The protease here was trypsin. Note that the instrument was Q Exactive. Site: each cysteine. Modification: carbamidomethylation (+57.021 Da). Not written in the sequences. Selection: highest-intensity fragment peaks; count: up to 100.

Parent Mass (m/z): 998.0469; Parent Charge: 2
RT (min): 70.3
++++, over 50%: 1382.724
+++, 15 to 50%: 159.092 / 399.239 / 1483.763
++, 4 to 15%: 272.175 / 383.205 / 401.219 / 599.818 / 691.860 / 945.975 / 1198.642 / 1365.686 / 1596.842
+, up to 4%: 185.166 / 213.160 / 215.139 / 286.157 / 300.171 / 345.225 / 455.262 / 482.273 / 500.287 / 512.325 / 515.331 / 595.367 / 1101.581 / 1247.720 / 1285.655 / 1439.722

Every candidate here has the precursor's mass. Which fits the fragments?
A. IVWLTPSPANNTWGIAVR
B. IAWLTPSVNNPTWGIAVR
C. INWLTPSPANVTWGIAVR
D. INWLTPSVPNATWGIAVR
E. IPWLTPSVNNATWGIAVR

A fits best. For the b and y ions, the match counts are 13 for A, 2 for B, 2 for C, 2 for D and 3 for E.

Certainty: 0.99
What each peak is:
159.092,imm W
185.166,a2
213.160,b2
215.139,int. LT
272.175,int. WL-CO
286.157,int. VW
300.171,int. WL
345.225,y3
383.205,int. WLT-H2O
399.239,b3
401.219,int. WLT
500.287,int. VWLT
512.325,b4
515.331,y5
595.367,b5-H2O
599.818,y11++
691.860,y13++
1101.581,y10
1198.642,y11
1285.655,y12
1365.686,y13-NH3
1382.724,y13
1483.763,y14
1596.842,y15